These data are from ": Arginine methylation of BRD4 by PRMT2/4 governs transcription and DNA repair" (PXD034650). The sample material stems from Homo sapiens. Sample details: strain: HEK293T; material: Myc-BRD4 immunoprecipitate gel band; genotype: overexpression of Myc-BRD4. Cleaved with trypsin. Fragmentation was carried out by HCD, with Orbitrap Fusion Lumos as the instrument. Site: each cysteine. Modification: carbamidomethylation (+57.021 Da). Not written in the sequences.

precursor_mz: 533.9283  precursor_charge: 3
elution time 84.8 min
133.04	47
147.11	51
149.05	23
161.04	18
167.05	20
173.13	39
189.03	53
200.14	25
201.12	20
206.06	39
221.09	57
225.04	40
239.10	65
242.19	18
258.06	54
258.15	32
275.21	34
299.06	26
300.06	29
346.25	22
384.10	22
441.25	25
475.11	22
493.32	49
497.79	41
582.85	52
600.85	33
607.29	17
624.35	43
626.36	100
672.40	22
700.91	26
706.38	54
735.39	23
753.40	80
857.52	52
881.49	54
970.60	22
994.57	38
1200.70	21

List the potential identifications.
(fo)-CCSGILKEMFAKK
Estimated probability: 0.90

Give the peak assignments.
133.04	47 immonium C(cam)
147.11	51 y1
149.05	23 unassigned
161.04	18 a1
167.05	20 unassigned
173.13	39 unassigned
189.03	53 b1
200.14	25 AK internal
201.12	20 unassigned
206.06	39 unassigned
221.09	57 unassigned
225.04	40 unassigned
239.10	65 unassigned
242.19	18 LK internal
258.06	54 unassigned
258.15	32 KE internal
275.21	34 y2
299.06	26 unassigned
300.06	29 unassigned
346.25	22 y3
384.10	22 unassigned
441.25	25 y7++
475.11	22 b4-H2O
493.32	49 y4
497.79	41 y8++
582.85	52 y10++
600.85	33 unassigned
607.29	17 unassigned
624.35	43 y5
626.36	100 y11++
672.40	22 unassigned
700.91	26 unassigned
706.38	54 y12++
735.39	23 y6-H2O
753.40	80 y6
857.52	52 unassigned
881.49	54 y7
970.60	22 unassigned
994.57	38 y8
1200.70	21 unassigned